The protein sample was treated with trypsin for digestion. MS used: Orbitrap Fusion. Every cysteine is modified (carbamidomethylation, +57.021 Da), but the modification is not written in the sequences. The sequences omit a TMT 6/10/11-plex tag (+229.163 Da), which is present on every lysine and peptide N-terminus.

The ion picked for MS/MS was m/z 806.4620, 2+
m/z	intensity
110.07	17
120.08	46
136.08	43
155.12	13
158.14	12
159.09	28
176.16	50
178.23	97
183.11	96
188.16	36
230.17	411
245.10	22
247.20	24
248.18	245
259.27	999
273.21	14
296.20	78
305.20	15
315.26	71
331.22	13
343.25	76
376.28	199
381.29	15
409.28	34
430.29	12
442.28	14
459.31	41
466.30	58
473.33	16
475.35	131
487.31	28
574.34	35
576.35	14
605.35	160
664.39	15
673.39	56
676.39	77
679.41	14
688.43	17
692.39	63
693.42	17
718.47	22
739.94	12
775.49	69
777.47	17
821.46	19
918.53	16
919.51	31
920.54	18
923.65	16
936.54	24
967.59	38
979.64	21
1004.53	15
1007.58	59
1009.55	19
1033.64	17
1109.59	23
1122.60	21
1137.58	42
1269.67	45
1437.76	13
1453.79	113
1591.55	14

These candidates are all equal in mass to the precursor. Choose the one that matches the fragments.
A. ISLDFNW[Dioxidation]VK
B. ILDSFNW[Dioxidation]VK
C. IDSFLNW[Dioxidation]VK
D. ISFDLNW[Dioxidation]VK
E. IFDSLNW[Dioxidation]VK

E, which is IFDSLNW[Dioxidation]VK.

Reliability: high, 90%
Peak labels:
120.08,immonium F
159.09,immonium W
230.17,whole tag
315.26,a1
343.25,b1
376.28,y1
475.35,y2
605.35,b3
664.39,a4
676.39,y3-NH3
692.39,b4
693.42,y3
919.51,b6
920.54,y5
1007.58,y6
1109.59,a7
1122.60,y7
1137.58,b7
1269.67,y8